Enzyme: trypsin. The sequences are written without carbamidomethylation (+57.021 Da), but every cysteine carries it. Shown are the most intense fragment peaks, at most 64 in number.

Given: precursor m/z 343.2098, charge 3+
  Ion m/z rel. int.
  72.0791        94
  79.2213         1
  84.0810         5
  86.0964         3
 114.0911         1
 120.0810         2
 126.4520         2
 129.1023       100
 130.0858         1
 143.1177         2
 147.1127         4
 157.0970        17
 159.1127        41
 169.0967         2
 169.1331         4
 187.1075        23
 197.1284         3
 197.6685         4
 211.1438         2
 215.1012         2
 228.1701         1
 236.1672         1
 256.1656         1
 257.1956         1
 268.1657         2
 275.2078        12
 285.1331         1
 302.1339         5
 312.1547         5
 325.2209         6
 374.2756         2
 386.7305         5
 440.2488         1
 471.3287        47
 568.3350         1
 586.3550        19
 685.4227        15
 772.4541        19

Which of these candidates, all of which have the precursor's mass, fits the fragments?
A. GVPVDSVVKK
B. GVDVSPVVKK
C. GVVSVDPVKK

C, sequence GVVSVDPVKK. Matched b and y ions per candidate: 4 for A, 4 for B and 11 for C.

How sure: 0.99
Marked peaks: imm(V) 72.0791; imm(K-NH3) 84.0810; a2 129.1023; y1-NH3 130.0858; y1 147.1127; b2 157.0970; int(VS-CO) 159.1127; int(VS-H2O) 169.0967; int(PV-CO) 169.1331; int(VS) 187.1075; int(PV) 197.1284; int(VD) 215.1012; a3 228.1701; y4^2+ 236.1672; b3 256.1656; y2-H2O 257.1956; y2 275.2078; int(SVD) 302.1339; int(VDP) 312.1547; int(PVK) 325.2209; y3 374.2756; y7^2+ 386.7305; int(DPVK) 440.2488; y4 471.3287; y5 586.3550; y6 685.4227; y7 772.4541